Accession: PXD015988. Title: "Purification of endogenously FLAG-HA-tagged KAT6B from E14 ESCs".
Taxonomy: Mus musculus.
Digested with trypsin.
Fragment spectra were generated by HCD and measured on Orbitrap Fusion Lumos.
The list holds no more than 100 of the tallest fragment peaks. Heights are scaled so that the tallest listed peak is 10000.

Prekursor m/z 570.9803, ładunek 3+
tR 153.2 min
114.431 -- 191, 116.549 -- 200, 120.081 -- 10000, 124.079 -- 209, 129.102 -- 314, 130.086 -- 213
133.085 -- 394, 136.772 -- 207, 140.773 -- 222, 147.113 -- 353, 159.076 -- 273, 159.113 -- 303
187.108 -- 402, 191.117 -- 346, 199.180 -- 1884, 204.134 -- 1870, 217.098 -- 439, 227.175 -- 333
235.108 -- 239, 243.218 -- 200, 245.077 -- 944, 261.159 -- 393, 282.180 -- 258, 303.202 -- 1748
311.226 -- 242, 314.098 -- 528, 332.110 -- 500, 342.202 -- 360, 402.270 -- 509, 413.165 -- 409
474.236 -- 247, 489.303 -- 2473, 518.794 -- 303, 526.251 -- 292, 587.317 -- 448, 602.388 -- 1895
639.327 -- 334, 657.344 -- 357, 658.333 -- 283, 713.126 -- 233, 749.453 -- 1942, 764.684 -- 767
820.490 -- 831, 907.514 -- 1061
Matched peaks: 120.081 [Imm-F] | 489.303 [y5] | 749.453 [y7] | 602.388 [y6] | 199.180 [a2] | 204.134 [y2] | 303.202 [y3] | 907.514 [y9] | 245.077 [int. DE] | 820.490 [y8] | 314.098 [int. DES-H2O] | 402.270 [y4] | 332.110 [int. DES] | 217.098 [int. FS-H2O] | 187.108 [y2-NH3] | 261.159 [int. FL] | 342.202 [b3] | 657.344 [b6] | 147.113 [y1] | 227.175 [b2] | 129.102 [y1-H2O] | 518.794 [y10-H2O^2] | 159.076 [int. SA] | 235.108 [int. FS] | 130.086 [y1-NH3]
Peptide candidates: {"LLDESVFSAFLSVVGK": "99%"}
Modifications: none
Cleavages seen: 12 of 15
Protein match: Condensin complex subunit 1 (Ncapd2, A0A0R4J0H7)
Taxon: Mus musculus
Stretches of unproven order: E4-V6